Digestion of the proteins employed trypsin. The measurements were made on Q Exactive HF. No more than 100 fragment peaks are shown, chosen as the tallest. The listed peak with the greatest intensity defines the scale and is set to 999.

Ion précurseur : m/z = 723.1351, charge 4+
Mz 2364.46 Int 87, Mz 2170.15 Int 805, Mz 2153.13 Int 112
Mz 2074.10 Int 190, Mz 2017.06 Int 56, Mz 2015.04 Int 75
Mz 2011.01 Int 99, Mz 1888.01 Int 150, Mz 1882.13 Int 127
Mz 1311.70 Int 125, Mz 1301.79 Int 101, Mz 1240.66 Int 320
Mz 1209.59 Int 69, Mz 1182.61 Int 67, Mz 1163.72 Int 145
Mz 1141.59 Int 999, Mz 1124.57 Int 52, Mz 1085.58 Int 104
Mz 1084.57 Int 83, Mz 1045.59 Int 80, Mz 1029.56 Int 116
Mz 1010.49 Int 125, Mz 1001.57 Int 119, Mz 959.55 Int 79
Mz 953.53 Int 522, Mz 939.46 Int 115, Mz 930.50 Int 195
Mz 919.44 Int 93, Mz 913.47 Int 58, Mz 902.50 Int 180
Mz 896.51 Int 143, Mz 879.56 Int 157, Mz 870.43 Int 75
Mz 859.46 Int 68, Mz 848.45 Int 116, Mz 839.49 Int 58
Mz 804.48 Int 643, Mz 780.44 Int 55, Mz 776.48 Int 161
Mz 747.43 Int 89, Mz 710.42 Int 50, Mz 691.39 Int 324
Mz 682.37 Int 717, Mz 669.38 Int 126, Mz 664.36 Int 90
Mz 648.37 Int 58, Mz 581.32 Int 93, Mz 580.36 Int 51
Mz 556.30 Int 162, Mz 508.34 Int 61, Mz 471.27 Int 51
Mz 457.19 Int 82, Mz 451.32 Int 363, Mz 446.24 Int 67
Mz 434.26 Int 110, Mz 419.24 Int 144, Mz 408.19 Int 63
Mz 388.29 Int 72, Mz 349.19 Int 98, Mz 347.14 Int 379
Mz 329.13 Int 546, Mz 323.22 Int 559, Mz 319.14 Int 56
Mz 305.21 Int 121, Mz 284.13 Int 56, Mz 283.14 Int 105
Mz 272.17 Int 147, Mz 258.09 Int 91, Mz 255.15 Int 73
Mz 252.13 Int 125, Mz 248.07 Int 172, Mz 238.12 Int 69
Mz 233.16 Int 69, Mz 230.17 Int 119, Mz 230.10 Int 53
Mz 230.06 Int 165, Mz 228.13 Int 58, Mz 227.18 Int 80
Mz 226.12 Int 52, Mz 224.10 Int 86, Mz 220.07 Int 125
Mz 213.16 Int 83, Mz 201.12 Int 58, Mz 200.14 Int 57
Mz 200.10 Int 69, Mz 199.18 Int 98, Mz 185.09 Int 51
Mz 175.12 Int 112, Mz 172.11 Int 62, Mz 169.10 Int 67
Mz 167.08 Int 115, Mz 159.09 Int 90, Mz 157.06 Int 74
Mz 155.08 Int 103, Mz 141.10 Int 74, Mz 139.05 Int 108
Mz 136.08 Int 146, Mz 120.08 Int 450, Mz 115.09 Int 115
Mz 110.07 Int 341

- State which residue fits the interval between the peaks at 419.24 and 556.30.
  The gap equals 137.06 and corresponds to histidine (H), which has a residue mass of 137.06.

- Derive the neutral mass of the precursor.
  By the relation M = (m/z − 1.00728) × 4, M is 2888.511 Da.

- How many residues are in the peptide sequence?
  The peptide has 25 residues.

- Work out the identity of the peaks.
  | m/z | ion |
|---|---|
| 175.12 | y1 +R |
| 272.17 | y2 +P |
| 419.24 | y3 +F |
| 556.30 | y4 +H |
| 669.38 | y5 +L |
| 839.49 | y7 +GL |
| 896.51 | y8 +G |
| 953.53 | y9 +G |
| 1084.57 | y10 +M |
| 1141.59 | y11 +G |
| 1240.66 | y12 +V |
| 1311.70 | y13 +A |
| 255.15 | y2-NH3 |
| 1124.57 | y11-NH3 |
| 228.13 | int. AVG |
| 283.14 | int. PGQ |
| 110.07 | imm H |
| 120.08 | imm F |
| 305.21 | whole tag |
| 1085.58 | y10 iso1 |

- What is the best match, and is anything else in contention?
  {"(+304.21)-C(+57.02)SVLLFPGQGSQAVGMGGGLLHFPR": 0.99}